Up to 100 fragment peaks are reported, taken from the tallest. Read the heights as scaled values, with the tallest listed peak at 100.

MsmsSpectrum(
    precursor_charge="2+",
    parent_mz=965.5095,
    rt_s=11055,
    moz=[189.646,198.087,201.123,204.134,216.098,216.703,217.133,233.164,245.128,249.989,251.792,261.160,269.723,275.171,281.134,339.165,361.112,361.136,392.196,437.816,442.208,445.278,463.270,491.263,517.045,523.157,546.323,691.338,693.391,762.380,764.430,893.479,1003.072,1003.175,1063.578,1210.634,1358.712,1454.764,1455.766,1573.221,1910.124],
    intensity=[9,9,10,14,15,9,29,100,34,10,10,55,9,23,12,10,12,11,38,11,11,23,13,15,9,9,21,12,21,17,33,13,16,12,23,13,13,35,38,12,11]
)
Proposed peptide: FLSQPFFVAEAFTGLAGK (99%)
Modifications: none
Share of listed intensity explained: 70%
Cleavages seen: 11 of 17
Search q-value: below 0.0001
From protein: ATP synthase subunit beta 2 (atpD2, Q8KAC9)
Position in protein: 402-419
Organism: Chlorobaculum tepidum
Neutral mass: 1929.004 Da
Stretches of unproven order: F1-L2, S3-Q4, P5-F6, V8-A9, G14-L15, G17-K18
Fragment matches:
- 198.087: int SQ-H2O
- 201.123: int LS
- 204.134: y2+
- 216.098: int SQ
- 217.133: int PF-CO
- 233.164: a2+
- 245.128: int PF
- 261.160: b2+
- 275.171: y3+
- 392.196: int PFF
- 445.278: y5+
- 491.263: int PFFV
- 546.323: y6+
- 693.391: y7+
- 764.430: y8+
- 893.479: y9+
- 1063.578: y11+
- 1210.634: y12+
- 1454.764: y14+
- 1455.766: y14+ M+1

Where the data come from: Origin (species): Chlorobaculum tepidum TLS. Recorded for this sample: material: whole cell lysate; time: 40 hours post incubation. Digestion was done with trypsin. The fragments were produced by HCD.